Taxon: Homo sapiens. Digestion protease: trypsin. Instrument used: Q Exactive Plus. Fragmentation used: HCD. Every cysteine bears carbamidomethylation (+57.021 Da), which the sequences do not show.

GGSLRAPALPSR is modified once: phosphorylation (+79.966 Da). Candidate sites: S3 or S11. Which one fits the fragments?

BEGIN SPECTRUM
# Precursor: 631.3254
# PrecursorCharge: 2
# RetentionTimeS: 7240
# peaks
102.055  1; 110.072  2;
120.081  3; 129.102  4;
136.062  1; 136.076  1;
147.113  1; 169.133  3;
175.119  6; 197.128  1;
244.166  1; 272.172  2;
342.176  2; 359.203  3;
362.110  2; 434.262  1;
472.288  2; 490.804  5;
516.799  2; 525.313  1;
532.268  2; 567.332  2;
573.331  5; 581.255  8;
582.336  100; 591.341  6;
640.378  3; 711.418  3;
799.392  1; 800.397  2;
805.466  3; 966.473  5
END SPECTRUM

The modification is assigned to S3: GGS(+79.97)LRAPALPSR. On the basis of y9^2 at 490.804, y6 at 640.378 and y7 at 711.418, the site that fits is S3, not S11.

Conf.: 99%
Fragment matches:
582.34	parent-H3PO4^2
175.12	y1
490.80	y9^2
640.38	y6
711.42	y7
359.20	y3
805.47	b9-H3PO4
472.29	y4
342.18	y3-NH3
434.26	y8^2
525.31	y5-H2O